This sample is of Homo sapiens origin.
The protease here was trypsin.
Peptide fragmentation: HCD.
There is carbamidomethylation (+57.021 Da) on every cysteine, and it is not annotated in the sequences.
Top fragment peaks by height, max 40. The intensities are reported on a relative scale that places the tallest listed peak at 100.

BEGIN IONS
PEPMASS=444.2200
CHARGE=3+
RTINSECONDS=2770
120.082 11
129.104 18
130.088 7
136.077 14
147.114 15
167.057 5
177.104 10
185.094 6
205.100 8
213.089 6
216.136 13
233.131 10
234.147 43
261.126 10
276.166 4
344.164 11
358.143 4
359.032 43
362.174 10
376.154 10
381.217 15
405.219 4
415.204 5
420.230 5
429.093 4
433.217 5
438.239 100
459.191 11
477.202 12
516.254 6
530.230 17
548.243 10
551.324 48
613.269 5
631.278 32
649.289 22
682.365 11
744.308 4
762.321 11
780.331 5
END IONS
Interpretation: DPYTATMIGFSK, 99%
Chemical formula: C60H91N13O19S; Calculated monoisotopic mass: 1329.6275 Da; Precursor mass error: +8.0 ppm; Matched intensity: 87%; Bond coverage: 10 of 11; Protein: TBC1 domain family member 15 (TBC1D15, Q8TC07); Location: 241-252; Species: Homo sapiens; Order not shown by the fragments: D1-P2
Fragment ions: 120.08: Imm-F, 129.10: y1-H2O, 130.09: y1-NH3, 136.08: Imm-Y, 147.11: y1, 177.10: internal GF-CO, 185.09: a2, 205.10: internal GF, 213.09: b2, 216.14: y2-H2O, 233.13: internal PY-CO, 234.15: y2, 261.13: internal PY, 276.17: y5++, 344.16: internal PYT-H2O, 358.14: b3-H2O, 362.17: internal PYT, 376.15: b3, 381.22: y3, 405.22: internal IGFS, 420.23: y4-H2O, 438.24: y4, 459.19: b4-H2O, 477.20: b4, 530.23: b5-H2O, 548.24: b5, 551.32: y5, 631.28: b6-H2O, 649.29: b6, 682.37: y6, 762.32: b7-H2O, 780.33: b7